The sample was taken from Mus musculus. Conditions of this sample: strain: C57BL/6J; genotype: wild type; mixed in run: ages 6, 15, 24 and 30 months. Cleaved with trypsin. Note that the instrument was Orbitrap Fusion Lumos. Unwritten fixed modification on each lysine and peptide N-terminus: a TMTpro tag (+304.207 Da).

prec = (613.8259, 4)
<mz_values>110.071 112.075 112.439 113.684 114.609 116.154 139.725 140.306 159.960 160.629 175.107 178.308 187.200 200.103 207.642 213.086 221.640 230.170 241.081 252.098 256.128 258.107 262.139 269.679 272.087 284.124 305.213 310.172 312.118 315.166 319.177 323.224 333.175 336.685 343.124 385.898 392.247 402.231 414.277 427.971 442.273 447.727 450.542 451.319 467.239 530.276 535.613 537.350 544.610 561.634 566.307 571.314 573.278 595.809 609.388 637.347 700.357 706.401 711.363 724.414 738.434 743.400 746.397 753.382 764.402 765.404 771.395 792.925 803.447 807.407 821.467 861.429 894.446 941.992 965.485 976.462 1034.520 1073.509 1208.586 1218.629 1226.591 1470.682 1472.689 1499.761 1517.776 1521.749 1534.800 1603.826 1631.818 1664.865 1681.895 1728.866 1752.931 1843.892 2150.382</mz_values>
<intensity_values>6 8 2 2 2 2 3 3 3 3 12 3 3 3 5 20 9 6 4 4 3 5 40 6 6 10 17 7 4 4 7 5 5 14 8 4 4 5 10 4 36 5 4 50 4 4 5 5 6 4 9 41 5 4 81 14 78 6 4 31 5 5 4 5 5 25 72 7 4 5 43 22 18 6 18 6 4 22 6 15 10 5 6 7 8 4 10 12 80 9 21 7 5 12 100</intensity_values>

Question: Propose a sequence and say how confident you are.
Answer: HEEAPGHRPTTNPN[+0.9840]ASK
Conf.: 99%

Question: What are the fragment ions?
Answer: 110.071 [H immonium], 213.086 [internal PN[+0.9840]], 221.640 [b1^2], 269.679 [y2^2], 284.124 [internal PN[+0.9840]A], 305.213 [whole tag], 402.231 [y5-18^2], 414.277 [a1], 442.273 [b1], 451.319 [y1], 544.610 [b12^3], 571.314 [b2], 609.388 [y3], 700.357 [b3], 706.401 [y4-18], 724.414 [y4], 743.400 [a4], 753.382 [b4-18], 771.395 [b4], 792.925 [y12^2], 807.407 [b12-18^2], 821.467 [y5], 1218.629 [b8], 1499.761 [b11-18], 1517.776 [b11], 1603.826 [a12], 1631.818 [b12], 1664.865 [y13-17], 1681.895 [y13], 1728.866 [b13], 1752.931 [y14], 1843.892 [b14]

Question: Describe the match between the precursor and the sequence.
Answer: The expected m/z is 613.8261, making the error -0.3 ppm.

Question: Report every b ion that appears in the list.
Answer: b1, b2, b3, b4, b8, b11, b12, b13 and b14.

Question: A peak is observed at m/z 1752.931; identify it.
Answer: What appears at m/z 1752.931 is y14, namely the last 14 residues (APGHRPTTNPNASK), charge 1+.